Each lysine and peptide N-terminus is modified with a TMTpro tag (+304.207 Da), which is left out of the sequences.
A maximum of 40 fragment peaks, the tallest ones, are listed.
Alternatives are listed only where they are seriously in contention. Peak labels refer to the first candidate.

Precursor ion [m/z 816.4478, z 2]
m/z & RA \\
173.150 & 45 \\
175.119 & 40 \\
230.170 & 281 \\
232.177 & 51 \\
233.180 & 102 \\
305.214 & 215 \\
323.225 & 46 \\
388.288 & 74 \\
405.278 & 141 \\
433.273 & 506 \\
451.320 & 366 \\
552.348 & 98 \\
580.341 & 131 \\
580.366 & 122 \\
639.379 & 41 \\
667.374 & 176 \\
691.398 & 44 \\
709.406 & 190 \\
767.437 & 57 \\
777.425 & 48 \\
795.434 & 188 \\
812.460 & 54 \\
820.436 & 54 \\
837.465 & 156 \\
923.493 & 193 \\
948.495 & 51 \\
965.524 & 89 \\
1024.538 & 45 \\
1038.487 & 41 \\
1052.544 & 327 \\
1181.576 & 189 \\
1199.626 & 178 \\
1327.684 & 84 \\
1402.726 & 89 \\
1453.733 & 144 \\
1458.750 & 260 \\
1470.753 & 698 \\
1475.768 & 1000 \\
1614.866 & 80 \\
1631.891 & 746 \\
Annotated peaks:
* 305.214 = whole tag
* 405.278 = a1
* 433.273 = b1
* 451.320 = y1
* 552.348 = a2
* 580.341 = b2
* 580.366 = y2
* 639.379 = a3
* 667.374 = b3
* 691.398 = y3-18
* 709.406 = y3
* 767.437 = a4
* 777.425 = b4-18
* 795.434 = b4
* 820.436 = y4-17
* 837.465 = y4
* 923.493 = b5
* 948.495 = y5-17
* 965.524 = y5
* 1024.538 = a6
* 1052.544 = b6
* 1181.576 = b7
* 1199.626 = y7
* 1631.891 = prec
Top hit: QFSQQEEK
Estimated confidence: secure, 99%
Modified residues: only the fixed ones; Chemical formula: C59[13C]14H116N14[15N]4O23; Precursor mass error: -0.1 ppm; Intensity explained: 58%; Cleavages seen: 7 of 7; Protein match: Serine/threonine-protein kinase 10 (STK10, O94804); Position in protein: 842-849; Organism: Homo sapiens; Observed mass: 1630.881 Da

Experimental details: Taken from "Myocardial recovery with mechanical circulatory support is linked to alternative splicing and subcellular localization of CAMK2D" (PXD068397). Organism: Homo sapiens. Enzyme used for proteolysis: trypsin. Mass spectrometer used: Q Exactive HF-X. Fragments with a clear isotope pattern were recalculated as singly charged ions.